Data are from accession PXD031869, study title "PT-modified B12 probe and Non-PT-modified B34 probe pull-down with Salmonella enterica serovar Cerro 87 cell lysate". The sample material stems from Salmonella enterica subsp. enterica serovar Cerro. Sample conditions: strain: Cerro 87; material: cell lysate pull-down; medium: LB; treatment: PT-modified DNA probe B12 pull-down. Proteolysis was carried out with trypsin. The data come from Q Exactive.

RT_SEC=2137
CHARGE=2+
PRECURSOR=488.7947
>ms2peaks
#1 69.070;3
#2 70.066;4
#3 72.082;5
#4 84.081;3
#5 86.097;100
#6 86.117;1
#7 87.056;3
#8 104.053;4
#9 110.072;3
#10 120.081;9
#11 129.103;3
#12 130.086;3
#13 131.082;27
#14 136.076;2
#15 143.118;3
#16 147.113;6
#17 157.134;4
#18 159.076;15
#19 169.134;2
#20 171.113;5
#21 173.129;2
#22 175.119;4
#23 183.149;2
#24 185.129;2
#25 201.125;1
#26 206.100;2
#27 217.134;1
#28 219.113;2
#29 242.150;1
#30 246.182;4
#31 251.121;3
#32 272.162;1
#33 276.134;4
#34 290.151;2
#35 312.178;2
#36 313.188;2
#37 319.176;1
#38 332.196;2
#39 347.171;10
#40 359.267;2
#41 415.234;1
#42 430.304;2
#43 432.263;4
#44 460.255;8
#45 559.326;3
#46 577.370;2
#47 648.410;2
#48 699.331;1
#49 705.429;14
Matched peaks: {"V immonium": 72.082, "K-NH3 immonium": 84.081, "L/I immonium": 86.097, "F immonium": 120.081, "y1-H2O": 129.103, "y1-NH3": 130.086, "a2": 131.082, "internal-IG-CO": 143.118, "y1": 147.113, "internal-AI-CO": 157.134, "b2": 159.076, "internal-IG": 171.113, "internal-AI": 185.129, "internal-AF": 219.113, "internal-AIG": 242.150, "y2": 246.182, "b3": 272.162, "internal-GAF": 276.134, "internal-AFA": 290.151, "internal-AIGA": 313.188, "internal-FAL": 332.196, "internal-GAFA": 347.171, "y3": 359.267, "y4": 430.304, "y5": 577.370, "y6": 648.410, "y7": 705.429}
Best match: SAIGAFALVK, 0.99
Calculated mass: 975.5753 Da
Mass error: -0.5 ppm
Bonds covered: 8 of 9
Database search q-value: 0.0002
Order taken from the database: S1-A2